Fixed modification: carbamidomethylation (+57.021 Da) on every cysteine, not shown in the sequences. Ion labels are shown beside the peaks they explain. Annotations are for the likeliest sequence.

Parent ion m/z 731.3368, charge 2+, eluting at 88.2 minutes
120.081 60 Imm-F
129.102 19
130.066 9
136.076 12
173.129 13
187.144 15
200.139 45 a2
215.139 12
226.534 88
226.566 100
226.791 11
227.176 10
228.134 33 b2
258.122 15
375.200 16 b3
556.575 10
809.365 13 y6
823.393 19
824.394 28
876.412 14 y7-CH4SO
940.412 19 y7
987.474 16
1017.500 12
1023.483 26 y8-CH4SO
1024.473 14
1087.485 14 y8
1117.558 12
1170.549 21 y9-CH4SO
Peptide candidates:
  NLFFMEAM(+15.99)WTR (85%)
Mods: oxidation on M8
Monoisotopic mass: 1460.6581 Da
Matched intensity: 39%
Backbone bonds with an ion: 4 of 10

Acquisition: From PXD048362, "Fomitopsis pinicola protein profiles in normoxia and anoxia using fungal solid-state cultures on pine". The sample analysed here came from Fomitopsis pinicola. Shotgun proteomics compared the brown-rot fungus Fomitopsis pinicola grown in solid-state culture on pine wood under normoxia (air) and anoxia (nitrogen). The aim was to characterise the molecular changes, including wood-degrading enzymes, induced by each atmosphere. Protease used: trypsin. Data were collected on Orbitrap Exploris 480.